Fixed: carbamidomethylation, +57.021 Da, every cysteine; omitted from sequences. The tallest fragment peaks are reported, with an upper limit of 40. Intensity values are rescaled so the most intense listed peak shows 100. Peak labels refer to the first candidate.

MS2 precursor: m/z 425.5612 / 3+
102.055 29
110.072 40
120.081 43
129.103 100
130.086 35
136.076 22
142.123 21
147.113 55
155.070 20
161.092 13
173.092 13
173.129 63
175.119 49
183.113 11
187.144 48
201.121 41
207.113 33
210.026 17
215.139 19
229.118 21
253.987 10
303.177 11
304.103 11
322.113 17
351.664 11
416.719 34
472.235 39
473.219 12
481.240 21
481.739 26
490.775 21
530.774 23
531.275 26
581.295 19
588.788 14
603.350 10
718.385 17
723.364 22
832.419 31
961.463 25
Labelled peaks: y1 +R (175.119), y2 +Q (303.177), y5 +TAK (603.350), y6 +D (718.385), y7 +N (832.419), y7++ (416.719), y8 +E (961.463), y8++ (481.240), y9++ +V (530.774), y10++ +T (581.295), b2 +LT (215.139), y8-H2O++ (472.235), a2 (187.144), immonium E (102.055), y9++ M+1 (531.275)
Proposed peptides:
- LTVENDTAKQR 0.99
Bond coverage: 8 of 10
Order not shown by the fragments: T7-K9

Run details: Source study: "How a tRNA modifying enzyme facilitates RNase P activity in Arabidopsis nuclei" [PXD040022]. This one is from Nicotiana benthamiana. Sample conditions: material: leaves; extract: immunoprecipitation. Proteins were proteolysed with trypsin. Mass spectrometer: Q Exactive.